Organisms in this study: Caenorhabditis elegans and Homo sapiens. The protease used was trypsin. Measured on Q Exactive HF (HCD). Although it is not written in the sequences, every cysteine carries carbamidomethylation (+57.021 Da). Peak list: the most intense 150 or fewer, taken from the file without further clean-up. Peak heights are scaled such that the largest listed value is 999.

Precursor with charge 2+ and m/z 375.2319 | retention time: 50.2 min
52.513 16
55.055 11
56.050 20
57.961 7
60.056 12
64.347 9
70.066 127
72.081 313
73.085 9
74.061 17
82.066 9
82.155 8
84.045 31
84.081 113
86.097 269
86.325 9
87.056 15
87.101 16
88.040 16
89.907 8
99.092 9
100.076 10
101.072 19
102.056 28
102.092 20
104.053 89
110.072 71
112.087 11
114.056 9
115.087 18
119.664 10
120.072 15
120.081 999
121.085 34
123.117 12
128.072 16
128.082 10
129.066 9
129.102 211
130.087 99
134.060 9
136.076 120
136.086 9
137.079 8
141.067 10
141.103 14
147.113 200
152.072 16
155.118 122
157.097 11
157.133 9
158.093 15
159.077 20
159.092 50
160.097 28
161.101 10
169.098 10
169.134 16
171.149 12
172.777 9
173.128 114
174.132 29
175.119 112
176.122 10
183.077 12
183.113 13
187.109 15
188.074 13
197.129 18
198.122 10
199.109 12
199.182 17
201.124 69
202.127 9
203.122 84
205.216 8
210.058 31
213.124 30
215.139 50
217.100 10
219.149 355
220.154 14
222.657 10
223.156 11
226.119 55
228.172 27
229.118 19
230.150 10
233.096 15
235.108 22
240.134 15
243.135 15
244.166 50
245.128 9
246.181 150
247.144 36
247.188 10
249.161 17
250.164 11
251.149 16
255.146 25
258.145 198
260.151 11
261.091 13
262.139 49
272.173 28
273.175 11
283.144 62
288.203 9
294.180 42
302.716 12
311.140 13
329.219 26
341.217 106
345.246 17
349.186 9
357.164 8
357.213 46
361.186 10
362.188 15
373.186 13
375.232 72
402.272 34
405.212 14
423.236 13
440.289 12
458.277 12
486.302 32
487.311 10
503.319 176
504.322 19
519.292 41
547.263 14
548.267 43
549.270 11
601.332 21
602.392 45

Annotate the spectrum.
* 72.081 = imm. V
* 73.085 = imm. V iso1
* 74.061 = imm. T
* 84.081 = imm. K-NH3
* 120.081 = imm. F
* 121.085 = imm. F iso1
* 129.102 = y1-H2O
* 130.087 = y1-NH3
* 141.067 = TG-H2O internal
* 147.113 = y1
* 157.097 = GV internal
* 159.077 = TG internal
* 173.128 = VT-CO internal
* 174.132 = VT-CO internal iso1
* 183.113 = VT-H2O internal
* 201.124 = VT internal
* 202.127 = VT internal iso1
* 219.149 = a2
* 220.154 = a2 iso1
* 228.172 = y2-H2O
* 240.134 = VTG-H2O internal
* 246.181 = y2
* 247.144 = b2
* 258.145 = VTG internal
* 345.246 = y3
* 357.213 = VTGV internal
* 375.232 = parent²⁺
* 402.272 = y4
* 405.212 = b4
* 503.319 = y5
* 504.322 = y5 iso1
* 602.392 = y6

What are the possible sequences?
FVTGVVK
Probability: 0.99
Not ruled out: none close

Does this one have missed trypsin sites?
No site was missed.

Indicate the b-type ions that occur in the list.
b2 and b4.

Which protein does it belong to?
V-type proton ATPase 116 kDa subunit a 3 (vha-6, G5EGP4, Caenorhabditis elegans), residues 182 to 188.

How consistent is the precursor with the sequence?
Calculated m/z: 375.2314; error: +1.2 ppm.